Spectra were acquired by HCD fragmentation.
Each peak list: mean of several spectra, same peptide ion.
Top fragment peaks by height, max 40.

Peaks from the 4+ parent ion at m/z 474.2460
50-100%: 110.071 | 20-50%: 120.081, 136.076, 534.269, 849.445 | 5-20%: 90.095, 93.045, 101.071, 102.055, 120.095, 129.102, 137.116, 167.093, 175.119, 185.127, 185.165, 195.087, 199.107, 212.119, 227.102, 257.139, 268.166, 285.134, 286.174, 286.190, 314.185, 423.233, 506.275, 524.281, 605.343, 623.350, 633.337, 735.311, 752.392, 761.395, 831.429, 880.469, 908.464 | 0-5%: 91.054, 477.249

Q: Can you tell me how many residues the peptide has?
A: 15 residues.

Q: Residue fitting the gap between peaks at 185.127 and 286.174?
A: Observed 101.047, residue mass 101.048, matched to threonine (T).

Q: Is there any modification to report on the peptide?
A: Yes, a heavy SILAC label on R1 and a heavy SILAC label on R15.

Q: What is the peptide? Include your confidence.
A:
* R[Label:13C(6)15N(4)]FYGVQFHPEVTHTR[Label:13C(6)15N(4)]	0.99

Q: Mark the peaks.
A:
imm(Q): 101.071
imm(E): 102.055
imm(H): 110.071
imm(F): 120.081
imm(Y): 136.076
y1: 185.127
int PE-CO: 199.107
y3^2: 212.119
int PE: 227.102
int FH-CO: 257.139
y2-H2O: 268.166
int FH: 285.134
y2: 286.174
a2: 286.190
b2: 314.185
y3: 423.233
b3: 477.249
y4-H2O: 506.275
y4: 524.281
b4: 534.269
y5-H2O: 605.343
y5: 623.350
b5: 633.337
y6: 752.392
b6: 761.395
y7-H2O: 831.429
y7: 849.445
a7: 880.469
b7: 908.464

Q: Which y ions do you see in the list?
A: y1, y2, y3, y4, y5, y6 and y7.